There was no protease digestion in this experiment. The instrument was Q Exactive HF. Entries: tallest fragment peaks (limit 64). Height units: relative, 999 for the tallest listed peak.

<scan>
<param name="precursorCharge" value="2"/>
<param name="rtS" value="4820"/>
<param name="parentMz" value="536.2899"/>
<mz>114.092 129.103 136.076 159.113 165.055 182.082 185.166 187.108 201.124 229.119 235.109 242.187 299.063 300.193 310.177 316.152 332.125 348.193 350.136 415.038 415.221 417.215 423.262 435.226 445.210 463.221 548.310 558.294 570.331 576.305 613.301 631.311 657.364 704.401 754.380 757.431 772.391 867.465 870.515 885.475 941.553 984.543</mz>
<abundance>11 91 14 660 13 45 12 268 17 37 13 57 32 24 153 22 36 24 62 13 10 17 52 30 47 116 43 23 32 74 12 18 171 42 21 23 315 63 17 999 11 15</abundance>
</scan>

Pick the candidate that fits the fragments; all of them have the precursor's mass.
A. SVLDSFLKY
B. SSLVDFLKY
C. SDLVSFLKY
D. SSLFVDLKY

SVLDSFLKY, labeled A.

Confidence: 99%
Identified fragments: 182.082 -> y1; 310.177 -> y2; 423.262 -> y3; 570.331 -> y4; 657.364 -> y5; 772.391 -> y6; 885.475 -> y7; 984.543 -> y8; 187.108 -> b2; 300.193 -> b3; 415.221 -> b4; 754.380 -> y6-H2O; 867.465 -> y7-H2O; 631.311 -> b6-H2O; 159.113 -> a2; 201.124 -> internal LD-CO; 229.119 -> internal LD; 235.109 -> internal SF; 242.187 -> internal LK; 316.152 -> internal LDS; 332.125 -> internal DSF-H2O; 348.193 -> internal SFL; 350.136 -> internal DSF; 463.221 -> internal LDSF; 136.076 -> imm(Y)